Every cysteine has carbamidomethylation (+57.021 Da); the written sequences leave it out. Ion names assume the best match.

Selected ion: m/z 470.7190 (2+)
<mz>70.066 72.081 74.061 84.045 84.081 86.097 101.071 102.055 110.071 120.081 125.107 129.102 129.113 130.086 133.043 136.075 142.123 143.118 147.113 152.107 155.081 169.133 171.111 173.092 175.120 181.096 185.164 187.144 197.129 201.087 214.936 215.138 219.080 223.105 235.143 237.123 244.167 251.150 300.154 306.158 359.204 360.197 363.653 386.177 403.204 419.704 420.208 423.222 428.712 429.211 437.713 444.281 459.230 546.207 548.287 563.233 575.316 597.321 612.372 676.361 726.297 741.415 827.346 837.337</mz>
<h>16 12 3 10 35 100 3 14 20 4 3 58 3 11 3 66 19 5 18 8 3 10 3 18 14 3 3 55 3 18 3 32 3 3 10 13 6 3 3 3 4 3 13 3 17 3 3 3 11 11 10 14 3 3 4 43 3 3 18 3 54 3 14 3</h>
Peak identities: 175.120 [y1] | 403.204 [y3] | 563.233 [y4] | 726.297 [y5] | 363.653 [y5^2+] | 827.346 [y6] | 215.138 [b2] | 386.177 [y3-NH3] | 546.207 [y4-NH3] | 197.129 [b2-H2O] | 187.144 [a2] | 74.061 [imm T] | 86.097 [imm L/I] | 129.113 [imm R] | 133.043 [imm C(cam)] | 136.075 [imm Y]
Interpretation: LTYCNNR [98%]
PTMs: only the fixed ones | Theoretical neutral mass: 939.4233 Da | Mass error: +0.2 ppm | Explained intensity: 49% | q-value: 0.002 | Observed mass: 939.423 Da

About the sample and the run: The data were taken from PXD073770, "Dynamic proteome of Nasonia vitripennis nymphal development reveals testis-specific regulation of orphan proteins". The material is from Nasonia vitripennis. Peptides were produced with trypsin as the protease. Instrument = Q Exactive HF.